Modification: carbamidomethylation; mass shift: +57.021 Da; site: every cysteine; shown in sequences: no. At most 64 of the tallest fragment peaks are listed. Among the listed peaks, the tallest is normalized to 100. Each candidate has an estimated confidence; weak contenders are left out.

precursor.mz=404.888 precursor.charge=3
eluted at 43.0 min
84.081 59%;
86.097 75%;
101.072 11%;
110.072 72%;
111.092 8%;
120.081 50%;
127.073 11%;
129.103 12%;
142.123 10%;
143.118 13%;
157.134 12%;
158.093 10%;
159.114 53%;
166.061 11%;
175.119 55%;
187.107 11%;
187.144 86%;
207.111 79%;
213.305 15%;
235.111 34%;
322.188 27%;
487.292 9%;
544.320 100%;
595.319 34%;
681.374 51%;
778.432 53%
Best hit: VSFTPHGAQLR [almost certain]
Explained intensity: 56%
Cleavages seen: 5 of 10
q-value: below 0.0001
Neutral mass: 1211.642 Da
Residues whose order the peaks leave open: V1-S2, F3-T4, G7-L10
What each peak is:
84.081 59% = none;
86.097 75% = imm(L/I);
101.072 11% = imm(Q);
110.072 72% = imm(H);
111.092 8% = none;
120.081 50% = imm(F);
127.073 11% = none;
129.103 12% = none;
142.123 10% = none;
143.118 13% = none;
157.134 12% = none;
158.093 10% = y1-NH3;
159.114 53% = a2;
166.061 11% = none;
175.119 55% = y1;
187.107 11% = b2;
187.144 86% = none;
207.111 79% = none;
213.305 15% = none;
235.111 34% = none;
322.188 27% = none;
487.292 9% = none;
544.320 100% = y5;
595.319 34% = none;
681.374 51% = y6;
778.432 53% = y7

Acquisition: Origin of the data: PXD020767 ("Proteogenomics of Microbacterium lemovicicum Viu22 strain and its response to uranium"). Derived from Microbacterium sp. LEw-1055. The sample: strain: Viu22. Proteolysis was carried out with trypsin. The data come from Q Exactive HF.